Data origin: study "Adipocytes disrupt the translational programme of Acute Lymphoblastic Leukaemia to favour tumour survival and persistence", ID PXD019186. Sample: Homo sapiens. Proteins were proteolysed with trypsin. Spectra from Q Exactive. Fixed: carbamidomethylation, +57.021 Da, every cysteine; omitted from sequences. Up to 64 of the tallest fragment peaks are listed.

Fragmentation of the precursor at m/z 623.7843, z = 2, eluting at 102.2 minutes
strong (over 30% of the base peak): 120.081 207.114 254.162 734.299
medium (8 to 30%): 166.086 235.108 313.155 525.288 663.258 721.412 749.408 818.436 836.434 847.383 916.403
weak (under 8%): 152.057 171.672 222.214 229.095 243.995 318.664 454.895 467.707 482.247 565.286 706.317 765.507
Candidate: RPS[Phospho]QNAISFF (99%)
Precursor mass error: -0.2 ppm; Explained intensity: 79%; Cleavages seen: 6 of 9; Termini: one end was not made by the enzyme; Order not shown by the fragments: R1-P2, S3-N5
Fragment matches:
- y1, 166.086
- y2, 313.155
- b2, 254.162
- b5, 663.258
- b6, 734.299
- b7, 847.383
- b8++, 467.707
- b5-H3PO4, 565.286
- b6-H3PO4++, 318.664
- b7-H3PO4, 749.408
- b8-H3PO4, 836.434
- b8-H2O, 916.403
- internal SF-CO, 207.114
- internal SF, 235.108
- F immonium, 120.081